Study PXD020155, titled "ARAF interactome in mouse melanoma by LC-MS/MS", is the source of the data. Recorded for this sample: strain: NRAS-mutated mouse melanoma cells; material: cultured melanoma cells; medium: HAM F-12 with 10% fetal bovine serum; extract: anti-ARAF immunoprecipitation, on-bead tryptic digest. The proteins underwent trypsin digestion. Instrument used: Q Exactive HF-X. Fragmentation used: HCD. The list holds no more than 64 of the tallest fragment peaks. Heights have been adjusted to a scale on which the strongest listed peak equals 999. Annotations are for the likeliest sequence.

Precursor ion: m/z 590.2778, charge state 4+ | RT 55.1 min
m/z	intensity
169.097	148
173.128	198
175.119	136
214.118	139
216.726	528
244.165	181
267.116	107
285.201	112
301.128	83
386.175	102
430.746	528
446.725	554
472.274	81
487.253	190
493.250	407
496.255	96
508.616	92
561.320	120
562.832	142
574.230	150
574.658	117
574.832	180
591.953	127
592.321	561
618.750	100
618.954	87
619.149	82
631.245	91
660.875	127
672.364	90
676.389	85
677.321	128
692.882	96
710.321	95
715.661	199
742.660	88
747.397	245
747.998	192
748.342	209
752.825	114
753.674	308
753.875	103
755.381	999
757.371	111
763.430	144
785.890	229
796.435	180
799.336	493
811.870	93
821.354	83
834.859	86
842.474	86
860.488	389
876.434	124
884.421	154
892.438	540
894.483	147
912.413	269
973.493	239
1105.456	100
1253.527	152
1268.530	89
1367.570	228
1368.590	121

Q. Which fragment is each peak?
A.
175.119 → y1 +R
493.250 → y4 +GFN
592.321 → y5 +V
755.381 → y6 +Y
892.438 → y7 +H
446.725 → y7 2+
496.255 → y8 2+ +V
677.321 → y16 3+
715.661 → y17 3+ +D
753.674 → y18 3+ +N
214.118 → b2 +VN
1367.570 → b11

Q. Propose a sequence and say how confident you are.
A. VNDQEGREEFYVHYVGFNR
How sure: near certain, 99%